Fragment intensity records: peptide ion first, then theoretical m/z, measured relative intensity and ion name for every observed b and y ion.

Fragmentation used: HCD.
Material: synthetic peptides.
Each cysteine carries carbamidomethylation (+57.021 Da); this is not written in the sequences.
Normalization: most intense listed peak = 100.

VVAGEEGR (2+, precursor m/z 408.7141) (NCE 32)
(618.284;100)[y6]  (547.247;22)[y5]  (199.144;19)[b2]  (175.119;16)[y1]  (717.353;12)[y7]  (361.183;5)[y3]  (232.140;5)[y2]

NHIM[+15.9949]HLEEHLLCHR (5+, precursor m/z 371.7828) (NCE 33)
(472.209;100)[y3]  (585.293;82)[y4]  (175.119;70)[y1]  (312.178;45)[y2]  (252.109;38)[b2]  (698.377;30)[y5]  (293.150;22)[y4(2+)]  (418.221;21)[y6(2+)]  (365.193;20)[b3]  (279.150;18)[y6(3+)]
(349.692;18)[y5(2+)]  (547.264;13)[y8(2+)]  (482.743;10)[y7(2+)]  (448.559;10)[y10(3+)]  (236.608;8)[y3(2+)]  (156.593;7)[y2(2+)]  (603.806;7)[y9(2+)]  (649.287;5)[b5]  (835.436;4)[y6]  (512.229;4)[b4]
(402.873;3)[y9(3+)]  (322.164;3)[y7(3+)]  (325.147;2)[b5(2+)]  (446.211;2)[b7(2+)]  (579.261;1)[b9(2+)]  (510.732;1)[b8(2+)]  (964.478;1)[y7]

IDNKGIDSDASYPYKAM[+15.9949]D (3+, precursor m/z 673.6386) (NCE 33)
(740.328;100)[y6]  (370.668;54)[y6(2+)]  (480.212;24)[y4]  (643.276;19)[y5]  (479.727;13)[b9(2+)]  (958.448;10)[b9]  (903.392;9)[y7]  (1116.517;8)[b11]  (229.118;8)[b2]  (756.389;8)[b7]
(641.362;7)[b6]  (528.278;6)[b5]  (352.117;5)[y3]  (281.080;5)[y2]  (452.199;5)[y7(2+)]  (1029.485;4)[b10]  (990.424;4)[y8]  (134.045;3)[y1]  (843.421;3)[b8]  (343.161;3)[b3]
(471.256;2)[b4]  (515.246;2)[b10(2+)]  (558.762;2)[b11(2+)]  (1279.580;2)[b12]  (422.214;1)[b8(2+)]  (378.698;1)[b7(2+)]  (770.352;1)[b14(2+)]  (1061.461;1)[y9]

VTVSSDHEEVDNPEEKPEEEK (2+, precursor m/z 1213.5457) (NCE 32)
(631.293;100)[y5]  (1198.522;27)[b11]  (759.388;24)[y6]  (1114.526;23)[y9]  (1312.565;22)[b12]  (984.427;19)[b9]  (1228.569;19)[y10]  (855.384;17)[b8]  (919.408;16)[y15(2+)]  (1083.495;15)[b10]
(726.342;12)[b7]  (1795.798;11)[b16]  (888.431;10)[y7]  (1063.953;9)[y18(2+)]  (1343.596;9)[y11]  (1667.703;9)[b15]  (405.198;6)[y3]  (1571.707;6)[y13]  (201.123;6)[b2]  (1113.488;5)[y19(2+)]
(1538.661;5)[b14]  (1442.665;5)[y12]  (276.155;5)[y2]  (1140.493;4)[b20(2+)]  (534.241;4)[y4]  (1020.437;4)[y17(2+)]  (1700.750;4)[y14]  (1164.011;4)[y20(2+)]  (589.283;3)[b6]  (1075.972;3)[b19(2+)]
(976.921;3)[y16(2+)]  (1017.474;2)[y8]  (1011.450;2)[b18(2+)]  (1409.618;2)[b13]  (1837.809;2)[y15]  (147.113;1)[y1]  (946.929;1)[b17(2+)]  (850.878;1)[y14(2+)]  (1952.836;1)[y16]  (834.355;1)[b15(2+)]
(300.192;1)[b3]  (656.786;1)[b12(2+)]  (705.313;1)[b13(2+)]  (769.834;1)[b14(2+)]

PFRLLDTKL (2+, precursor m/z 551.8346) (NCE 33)
(742.425;100)[b6]  (843.472;32)[b7]  (361.245;18)[y3]  (486.287;15)[b8(2+)]  (132.102;14)[y1]  (260.197;12)[y2]  (627.398;11)[b5]  (971.567;7)[b8]  (371.716;7)[b6(2+)]  (401.230;6)[b3]
(514.314;4)[b4]  (422.240;4)[b7(2+)]  (1005.609;3)[y8]

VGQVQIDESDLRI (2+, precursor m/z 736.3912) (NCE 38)
(285.156;100)[b3]  (401.287;88)[y3]  (847.416;51)[y7]  (960.500;39)[y8]  (1088.558;39)[y9]  (732.389;34)[y6]  (288.203;32)[y2]  (1187.627;19)[y10]  (603.346;15)[y5]  (157.097;14)[b2]
(384.224;12)[b4]  (516.314;5)[y4]  (1372.707;3)[y12]  (512.283;3)[b5]  (1315.685;1)[y11]

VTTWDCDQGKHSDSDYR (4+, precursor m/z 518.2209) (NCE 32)
(338.182;100)[y2]  (791.813;82)[y13(2+)]  (734.299;37)[y12(2+)]  (590.237;31)[y14(3+)]  (884.853;26)[y14(2+)]  (623.920;23)[y15(3+)]  (201.123;22)[b2]  (654.284;22)[y11(2+)]  (742.300;21)[y6]  (879.359;16)[y7]
(540.241;16)[y4]  (175.119;14)[y1]  (528.211;13)[y13(3+)]  (596.771;12)[y10(2+)]  (657.603;11)[y16(3+)]  (532.741;10)[y9(2+)]  (440.183;9)[y7(2+)]  (1064.476;3)[y9]

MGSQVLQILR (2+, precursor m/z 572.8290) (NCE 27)
(642.430;100)[y5]  (741.498;61)[y6]  (529.346;43)[y4]  (1013.610;28)[y9]  (401.287;20)[y3]  (175.119;19)[y1]  (288.203;18)[y2]  (404.160;18)[b4]  (503.228;16)[b5]  (189.069;13)[b2]
(869.557;13)[y7]  (956.589;12)[y8]  (276.101;8)[b3]  (616.312;6)[b6]  (478.798;6)[y8(2+)]  (744.371;4)[b7]  (435.282;3)[y7(2+)]  (857.455;3)[b8]  (507.309;2)[y9(2+)]  (970.539;2)[b9]

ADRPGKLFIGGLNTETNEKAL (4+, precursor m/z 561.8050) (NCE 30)
(675.367;100)[y6]  (670.378;83)[b13(2+)]  (132.102;81)[y1]  (613.356;65)[b12(2+)]  (556.814;56)[b11(2+)]  (574.320;43)[y5]  (720.902;36)[b14(2+)]  (625.342;31)[b6]  (343.172;28)[b3]  (331.234;27)[y3]
(460.277;24)[y4]  (499.793;20)[b9(2+)]  (785.423;19)[b15(2+)]  (738.426;16)[b7]  (804.410;16)[y7]  (369.716;16)[b7(2+)]  (203.139;15)[y2]  (528.303;12)[b10(2+)]  (338.187;12)[y6(2+)]  (885.494;9)[b8]
(523.951;8)[b15(3+)]  (480.937;8)[b14(3+)]  (998.578;6)[b9]  (595.307;6)[y11(2+)]  (187.071;4)[b2]  (440.225;3)[b4]